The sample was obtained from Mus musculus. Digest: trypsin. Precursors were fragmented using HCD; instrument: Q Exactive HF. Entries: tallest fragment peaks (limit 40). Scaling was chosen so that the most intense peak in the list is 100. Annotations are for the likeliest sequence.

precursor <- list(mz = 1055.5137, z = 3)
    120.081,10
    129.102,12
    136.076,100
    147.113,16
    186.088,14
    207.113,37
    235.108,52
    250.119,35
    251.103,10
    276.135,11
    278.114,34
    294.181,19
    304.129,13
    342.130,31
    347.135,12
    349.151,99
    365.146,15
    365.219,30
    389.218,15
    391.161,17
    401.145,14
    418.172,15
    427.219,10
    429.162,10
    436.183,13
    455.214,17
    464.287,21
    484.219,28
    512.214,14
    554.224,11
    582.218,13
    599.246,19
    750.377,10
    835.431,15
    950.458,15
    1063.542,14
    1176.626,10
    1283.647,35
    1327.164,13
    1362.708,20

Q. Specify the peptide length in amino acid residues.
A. It has 27 residues.

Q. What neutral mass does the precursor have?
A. 3163.519 Da, found by subtracting 1.00728 from the m/z and multiplying the difference by 3.

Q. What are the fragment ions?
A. 147.113 -> y1+ +K; 294.181 -> y2+ +F; 365.219 -> y3+ +A; 464.287 -> y4+ +V; 835.431 -> y7+ +QQD; 950.458 -> y8+ +D; 1063.542 -> y9+ +L; 1176.626 -> y10+ +L; 1362.708 -> y11+ +W; 1283.647 -> y22++; 1327.164 -> y23++ +S; 235.108 -> b2+ +YA; 349.151 -> b3+ +N; 512.214 -> b4+ +Y; 599.246 -> b5+ +S; 129.102 -> y1-H2O+; 582.218 -> b5-NH3+; 207.113 -> a2+; 484.219 -> a4+; 186.088 -> internal-AN; 250.119 -> internal-NY-CO; 251.103 -> internal-YS; 278.114 -> internal-NY; 342.130 -> internal-PED; 347.135 -> internal-NYS-H2O; 365.146 -> internal-NYS; 429.162 -> internal-SPED; 436.183 -> internal-ANYS; 455.214 -> internal-PEDL; 120.081 -> imm(F); 136.076 -> imm(Y)

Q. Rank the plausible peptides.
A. YANYSPEDLPSLDSHIWLLDQQDVAFK
Match confidence: 0.99